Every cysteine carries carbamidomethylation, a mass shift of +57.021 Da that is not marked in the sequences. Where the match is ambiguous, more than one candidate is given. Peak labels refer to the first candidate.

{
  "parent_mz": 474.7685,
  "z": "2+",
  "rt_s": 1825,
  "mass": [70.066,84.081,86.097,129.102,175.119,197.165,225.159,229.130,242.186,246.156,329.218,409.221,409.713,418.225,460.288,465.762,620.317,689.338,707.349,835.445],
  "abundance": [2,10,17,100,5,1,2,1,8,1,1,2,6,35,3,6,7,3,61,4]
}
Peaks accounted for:
707.349 → y6
418.225 → y7(2+)
86.097 → imm L/I
84.081 → imm K-NH3
242.186 → b2
620.317 → y5
409.713 → y7-NH3(2+)
465.762 → precursor-H2O(2+)
175.119 → y1
835.445 → y7
460.288 → y4
689.338 → y6-H2O
409.221 → y7-H2O(2+)
225.159 → b2-NH3
329.218 → b3
229.130 → y2-NH3
246.156 → y2
Best hit: IKSCTLAR
Confidence in the match: 99%
Modifications: only the fixed ones
Formula: C39H73N13O12S
Theoretical neutral mass: 947.5222 Da
Error: +0.2 ppm
Intensity explained: 63%
Measured neutral mass: 947.522 Da

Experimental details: Species listed for the study: Homo sapiens and Mus musculus. The proteins underwent trypsin digestion. MS instrument: Q Exactive.